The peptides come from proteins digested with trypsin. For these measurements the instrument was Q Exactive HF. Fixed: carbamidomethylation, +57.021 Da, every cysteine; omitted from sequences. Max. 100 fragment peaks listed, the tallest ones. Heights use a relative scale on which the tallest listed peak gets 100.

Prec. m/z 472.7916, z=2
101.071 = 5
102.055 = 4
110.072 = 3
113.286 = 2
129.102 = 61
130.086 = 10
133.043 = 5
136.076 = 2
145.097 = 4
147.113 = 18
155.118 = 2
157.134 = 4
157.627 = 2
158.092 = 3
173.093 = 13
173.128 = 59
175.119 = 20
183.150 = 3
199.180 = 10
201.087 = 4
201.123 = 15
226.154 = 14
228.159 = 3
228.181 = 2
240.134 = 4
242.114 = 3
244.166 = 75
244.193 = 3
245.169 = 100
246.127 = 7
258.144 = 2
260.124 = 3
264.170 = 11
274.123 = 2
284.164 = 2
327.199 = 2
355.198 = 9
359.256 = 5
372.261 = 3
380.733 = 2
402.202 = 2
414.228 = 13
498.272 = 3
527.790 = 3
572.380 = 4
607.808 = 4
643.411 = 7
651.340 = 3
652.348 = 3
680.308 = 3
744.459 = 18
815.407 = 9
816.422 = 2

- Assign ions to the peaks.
  129.102 -> y1-H2O, 130.086 -> y1-NH3, 147.113 -> y1, 173.128 -> a2, 201.123 -> b2, 226.154 -> y2-H2O, 242.114 -> int. TAS-H2O, 244.166 -> y2, 260.124 -> int. TAS, 284.164 -> b3-H2O, 355.198 -> b4-H2O, 372.261 -> y3, 572.380 -> y5, 643.411 -> y6, 744.459 -> y7

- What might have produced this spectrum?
  TVTASIKPK (99%)

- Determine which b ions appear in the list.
  b2.